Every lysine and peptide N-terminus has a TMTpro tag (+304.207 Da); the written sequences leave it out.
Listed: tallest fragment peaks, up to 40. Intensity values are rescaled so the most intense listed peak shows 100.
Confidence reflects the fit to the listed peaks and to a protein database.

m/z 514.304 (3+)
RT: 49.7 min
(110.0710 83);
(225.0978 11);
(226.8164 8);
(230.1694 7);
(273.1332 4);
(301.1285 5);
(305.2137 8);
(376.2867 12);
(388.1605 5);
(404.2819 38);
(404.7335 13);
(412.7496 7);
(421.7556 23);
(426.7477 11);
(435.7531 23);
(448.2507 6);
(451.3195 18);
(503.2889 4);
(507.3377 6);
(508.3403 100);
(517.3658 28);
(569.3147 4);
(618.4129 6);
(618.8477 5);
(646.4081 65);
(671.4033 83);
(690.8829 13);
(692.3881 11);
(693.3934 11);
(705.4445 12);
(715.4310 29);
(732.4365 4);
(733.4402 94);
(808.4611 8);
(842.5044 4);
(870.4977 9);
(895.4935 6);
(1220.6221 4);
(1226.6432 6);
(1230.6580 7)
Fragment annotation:
mz,ion
451.32,y(1) +K
508.34,y(2) +G
671.40,y(3) +Y
808.46,y(4) +H
404.73,y(4)^2
895.49,y(5) +S
448.25,y(5)^2
569.31,y(7)^2 +LE
404.28,b(1) +V
517.37,b(2) +L
646.41,b(3) +E
733.44,b(4) +S
870.50,b(5) +H
435.75,b(5)^2
715.43,b(4)-H2O
426.75,b(5)-H2O^2
376.29,a(1)
618.41,a(3)
705.44,a(4)
842.50,a(5)
225.10,int(SH)
273.13,int(HY-CO)
301.13,int(HY)
388.16,int(SHY)
110.07,immonium H
305.21,whole tag
Plausible peptides:
* VLESHYGK | almost certain
Elemental formula: C58[13C]14H115N13[15N]4O19
Calculated mass: 1539.8906 Da
Backbone bonds with an ion: 7 of 7
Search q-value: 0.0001
Source protein: Transport protein involved in the [Fe-S] cluster assembly (sufD, Q6MRA4)
Location: 179-186
Taxon: Bdellovibrio bacteriovorus

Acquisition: Taxonomy: Bdellovibrio bacteriovorus HD100. Experimental condition: strain: HD100 and K-12 MG1655; material: cell pellet; genotype: wild type; medium: Ca/HEPES buffer. Protease for the digest: trypsin. Instrument for these spectra: Orbitrap Fusion Lumos.